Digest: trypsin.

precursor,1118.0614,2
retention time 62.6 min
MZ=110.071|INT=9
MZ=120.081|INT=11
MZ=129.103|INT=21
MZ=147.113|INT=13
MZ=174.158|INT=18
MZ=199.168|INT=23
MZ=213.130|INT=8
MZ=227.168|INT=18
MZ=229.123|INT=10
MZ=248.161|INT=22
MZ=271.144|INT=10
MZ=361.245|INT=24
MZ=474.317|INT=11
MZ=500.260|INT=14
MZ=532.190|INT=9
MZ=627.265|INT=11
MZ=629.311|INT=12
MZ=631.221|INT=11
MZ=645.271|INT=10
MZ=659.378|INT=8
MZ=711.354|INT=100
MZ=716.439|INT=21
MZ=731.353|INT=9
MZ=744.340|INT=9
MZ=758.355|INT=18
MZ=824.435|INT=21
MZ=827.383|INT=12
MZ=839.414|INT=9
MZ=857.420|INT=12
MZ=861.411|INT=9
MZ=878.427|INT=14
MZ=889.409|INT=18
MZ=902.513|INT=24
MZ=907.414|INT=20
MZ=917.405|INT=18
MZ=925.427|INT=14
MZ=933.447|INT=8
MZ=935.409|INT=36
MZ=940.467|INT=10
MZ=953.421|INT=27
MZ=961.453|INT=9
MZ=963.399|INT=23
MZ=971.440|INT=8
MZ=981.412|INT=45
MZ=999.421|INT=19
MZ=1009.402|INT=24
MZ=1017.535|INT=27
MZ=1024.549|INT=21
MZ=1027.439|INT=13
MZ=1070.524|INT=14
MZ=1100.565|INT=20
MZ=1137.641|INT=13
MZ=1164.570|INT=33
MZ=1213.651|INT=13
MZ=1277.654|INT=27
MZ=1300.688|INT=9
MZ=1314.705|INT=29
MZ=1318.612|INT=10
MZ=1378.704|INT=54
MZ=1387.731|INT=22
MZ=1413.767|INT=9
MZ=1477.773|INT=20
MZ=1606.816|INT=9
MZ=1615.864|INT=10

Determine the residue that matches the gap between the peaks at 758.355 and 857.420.
The separation is 99.065, consistent with valine (V) at residue mass 99.068.

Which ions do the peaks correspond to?
y12+ at 1378.704, y10+ at 1164.570, y12-CH4SO+ at 1314.705, y9+ at 1017.535, y11+ at 1277.654, y3+ at 361.245, y8+ at 902.513, y2+ at 248.161, y1-H2O+ at 129.103, y13+ at 1477.773, b7+ at 758.355, y11-CH4SO+ at 1213.651, y1+ at 147.113, b8+ at 857.420, b6+ at 629.311, b9-H2O+ at 940.467, y13-CH4SO+ at 1413.767, y14+ at 1606.816, b8-H2O+ at 839.414

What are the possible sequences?
LLSEGEEVTLM[Oxidation]DWGNAIITK
Est. probability: 99%